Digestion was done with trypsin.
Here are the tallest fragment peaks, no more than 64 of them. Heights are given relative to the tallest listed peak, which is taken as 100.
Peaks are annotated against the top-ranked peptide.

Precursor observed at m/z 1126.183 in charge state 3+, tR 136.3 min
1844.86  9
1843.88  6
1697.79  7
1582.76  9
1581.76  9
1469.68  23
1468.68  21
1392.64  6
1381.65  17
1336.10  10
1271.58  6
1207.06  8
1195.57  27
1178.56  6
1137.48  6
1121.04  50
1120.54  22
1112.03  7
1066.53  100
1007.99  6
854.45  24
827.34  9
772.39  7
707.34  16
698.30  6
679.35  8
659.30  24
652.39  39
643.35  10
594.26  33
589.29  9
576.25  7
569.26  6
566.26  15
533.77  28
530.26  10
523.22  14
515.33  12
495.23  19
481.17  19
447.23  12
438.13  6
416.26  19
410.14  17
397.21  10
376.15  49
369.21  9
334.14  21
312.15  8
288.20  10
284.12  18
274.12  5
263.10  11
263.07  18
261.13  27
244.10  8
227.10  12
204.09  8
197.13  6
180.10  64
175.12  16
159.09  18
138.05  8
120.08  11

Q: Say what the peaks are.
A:
175.12 y1 +R
288.20 y2 +L
416.26 y3 +Q
515.33 y4 +V
652.39 y5 +H
854.45 y7 +SD
1066.53 y9 +PD
533.77 y9^2
1195.57 y10 +E
1381.65 y11 +W
1468.68 y12 +S
1581.76 y13 +L
1843.88 y15 +FD
1120.54 y19^2
261.13 b2 +LM(ox)
376.15 b3 +D
523.22 b4 +F
594.26 b5 +A
707.34 b6 +I
1137.48 b10
589.29 y10-H2O^2
1112.03 y19-NH3^2
197.13 b2-CH4SO
312.15 b3-CH4SO
530.26 b5-CH4SO
576.25 b5-H2O
643.35 b6-CH4SO
772.39 b7-CH4SO
1469.68 b14-CH4SO
1844.86 b17-CH4SO
495.23 a4
566.26 a5
679.35 a6
227.10 internal PE
263.07 internal M(ox)D
263.10 internal DF
274.12 internal SW
284.12 internal PEG
334.14 internal DFA
397.21 internal PEGI
410.14 internal M(ox)DF
481.17 internal M(ox)DFA
659.30 internal PEGIFD
120.08 imm. F
159.09 imm. W
1121.04 y19^2 iso1
1582.76 y13 iso1

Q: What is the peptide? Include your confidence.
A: LM(ox)DFAIEEGDPEGIFDLSWEPDSDHVQLR
P(correct): 99%

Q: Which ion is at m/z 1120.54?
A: The peak at m/z 1120.54 is the ion y19^2, which here means the last 19 residues (PEGIFDLSWEPDSDHVQLR), charge 2+.